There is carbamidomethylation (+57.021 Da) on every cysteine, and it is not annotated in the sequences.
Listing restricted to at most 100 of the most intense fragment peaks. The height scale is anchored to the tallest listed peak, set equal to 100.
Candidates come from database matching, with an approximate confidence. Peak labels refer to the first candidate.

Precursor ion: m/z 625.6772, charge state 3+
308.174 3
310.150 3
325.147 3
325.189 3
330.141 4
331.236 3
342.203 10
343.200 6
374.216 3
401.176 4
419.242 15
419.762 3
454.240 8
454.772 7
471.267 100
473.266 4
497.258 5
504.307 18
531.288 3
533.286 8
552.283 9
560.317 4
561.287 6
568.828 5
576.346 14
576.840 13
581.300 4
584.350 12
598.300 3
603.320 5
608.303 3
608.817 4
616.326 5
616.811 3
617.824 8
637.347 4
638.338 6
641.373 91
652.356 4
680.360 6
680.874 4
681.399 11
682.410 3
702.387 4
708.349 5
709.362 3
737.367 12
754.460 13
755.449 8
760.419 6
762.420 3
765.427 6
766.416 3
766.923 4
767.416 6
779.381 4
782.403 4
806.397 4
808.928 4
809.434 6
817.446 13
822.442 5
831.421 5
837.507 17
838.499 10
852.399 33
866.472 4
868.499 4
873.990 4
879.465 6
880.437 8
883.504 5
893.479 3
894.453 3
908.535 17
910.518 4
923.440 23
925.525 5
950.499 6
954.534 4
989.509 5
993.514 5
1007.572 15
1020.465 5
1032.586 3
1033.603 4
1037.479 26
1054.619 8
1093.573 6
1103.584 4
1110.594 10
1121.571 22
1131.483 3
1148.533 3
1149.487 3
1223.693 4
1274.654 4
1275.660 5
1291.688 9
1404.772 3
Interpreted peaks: 308.17: internal HLG, 310.15: internal ATH, 325.19: b4-H2O, 343.20: b4, 374.22: y3, 454.24: y4-NH3, 471.27: y4, 552.28: b13-H2O^2+, 561.29: b13^2+, 584.35: y5, 608.82: b14-H2O^2+, 617.82: b14^2+, 637.35: b15-H2O^2+, 641.37: y6, 680.87: y14^2+, 754.46: y7, 765.43: b8, 766.92: y16^2+, 808.93: y17-NH3^2+, 809.43: y17-NH3^2+ 13C, 817.45: y17^2+, 822.44: b9, 868.50: y8, 873.99: y18^2+, 879.47: b10, 925.53: y9, 950.50: b11, 989.51: b12-H2O, 1093.57: y12-NH3, 1110.59: y12, 1121.57: b13, 1223.69: y13, 1274.65: b15-NH3, 1275.66: b15-NH3 13C, 1291.69: b15, 1404.77: b16
Rank 1: GALTATHLGGAGNLGLPQAR (prob. 99%)
PTMs: none | Molecular formula: C80H135N27O25 | Calculated mass: 1874.0122 Da | Precursor error: -1.3 ppm | Share of listed intensity explained: 47% | Bond coverage: 15 of 19 | Source protein: Argininosuccinate lyase (argH, Q1D262) | Species: Myxococcus xanthus | Precursor neutral mass: 1874.010 Da | Residues whose order the peaks leave open: G1-A2, A5-T6, Q18-R20

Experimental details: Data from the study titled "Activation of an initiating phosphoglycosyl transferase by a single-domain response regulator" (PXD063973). Sample source (organism): Myxococcus xanthus DK 1622. Sample details: strain: DK1622 background; material: cells. The sample was digested using trypsin. Acquisition details: instrument Orbitrap Exploris 480, fragmentation HCD.